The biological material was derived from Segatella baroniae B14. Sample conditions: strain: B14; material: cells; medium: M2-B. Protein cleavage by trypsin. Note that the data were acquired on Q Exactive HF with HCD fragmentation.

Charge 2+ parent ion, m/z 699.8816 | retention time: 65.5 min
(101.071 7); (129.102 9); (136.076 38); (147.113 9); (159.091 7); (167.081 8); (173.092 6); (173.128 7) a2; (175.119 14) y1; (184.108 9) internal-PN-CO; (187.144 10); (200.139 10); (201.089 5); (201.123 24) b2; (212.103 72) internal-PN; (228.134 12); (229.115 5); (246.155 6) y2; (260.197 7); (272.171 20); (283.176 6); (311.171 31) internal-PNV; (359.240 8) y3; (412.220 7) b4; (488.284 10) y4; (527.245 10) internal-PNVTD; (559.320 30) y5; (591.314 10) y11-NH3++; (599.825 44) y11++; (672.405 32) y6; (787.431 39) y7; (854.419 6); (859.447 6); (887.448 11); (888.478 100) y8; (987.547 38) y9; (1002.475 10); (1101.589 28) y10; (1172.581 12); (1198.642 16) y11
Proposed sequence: LSPNVTDIAEIAR (0.99)
Mods: none
Calculated monoisotopic mass: 1397.7514 Da
Matched intensity: 72%
Bond coverage: 11 of 12
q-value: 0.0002
Protein match: Dihydroorotate dehydrogenase (pyrD, D8DZB0)
Position in protein: 166-178
Taxon: Segatella baroniae
Neutral mass: 1397.749 Da
Order not shown by the fragments: L1-S2